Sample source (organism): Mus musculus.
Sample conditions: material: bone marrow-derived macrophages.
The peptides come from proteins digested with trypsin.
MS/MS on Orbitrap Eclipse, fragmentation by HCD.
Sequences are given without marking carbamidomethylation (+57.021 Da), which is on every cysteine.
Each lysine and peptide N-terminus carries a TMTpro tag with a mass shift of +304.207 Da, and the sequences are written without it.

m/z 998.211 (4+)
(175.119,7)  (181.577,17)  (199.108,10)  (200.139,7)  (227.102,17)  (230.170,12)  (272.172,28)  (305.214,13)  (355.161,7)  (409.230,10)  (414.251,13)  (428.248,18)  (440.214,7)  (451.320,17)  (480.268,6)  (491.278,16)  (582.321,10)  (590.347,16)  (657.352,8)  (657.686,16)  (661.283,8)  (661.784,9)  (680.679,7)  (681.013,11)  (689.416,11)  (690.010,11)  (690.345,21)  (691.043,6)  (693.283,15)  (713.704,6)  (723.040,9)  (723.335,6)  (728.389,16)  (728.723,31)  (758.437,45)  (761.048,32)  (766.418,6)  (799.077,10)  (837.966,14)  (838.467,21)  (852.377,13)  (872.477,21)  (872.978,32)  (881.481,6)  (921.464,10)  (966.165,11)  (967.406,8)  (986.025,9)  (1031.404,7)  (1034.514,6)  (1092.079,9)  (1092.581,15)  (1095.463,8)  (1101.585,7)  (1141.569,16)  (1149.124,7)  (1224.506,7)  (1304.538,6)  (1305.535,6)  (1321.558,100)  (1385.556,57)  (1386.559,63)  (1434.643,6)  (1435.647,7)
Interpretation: GEVVS(ph)PLANHRLDS(ph)PEVNIIPEQDECM(ox)AHPR, 0.90
Elemental formula: C156[13C]7H264N46[15N]2O60P2S2
Monoisotopic mass: 3988.8175 Da
Explained intensity: 54%
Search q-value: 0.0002
Order not fixed by the main ion series: G1-E2, S5-I20, P21-Q23, D24-M27
Marked peaks: y1 175.119 | y2 272.172 | whole tag 305.214 | PEQ internal 355.161 | y3 409.230 | PEVN internal 440.214 | y4 480.268 | b2 491.278 | b3 590.347 | y11-CH4SO^2 661.283 | y11-CH4SO^2+i 661.784 | b4 689.416 | y11^2 693.283 | y6-CH4SO 723.335 | b5-H3PO4 758.437 | b13-H3PO4^2 837.966 | b13-H3PO4^2+i 838.467 | y7-CH4SO 852.377 | b14-H3PO4^2 921.464 | y8-CH4SO 967.406 | y8 1031.404 | b16-H3PO4^2 1034.514 | y9-CH4SO 1095.463 | y10-CH4SO 1224.506 | y11-CH4SO 1321.558 | y11 1385.556 | y11+i 1386.559 | y12-CH4SO 1434.643 | y12-CH4SO+i 1435.647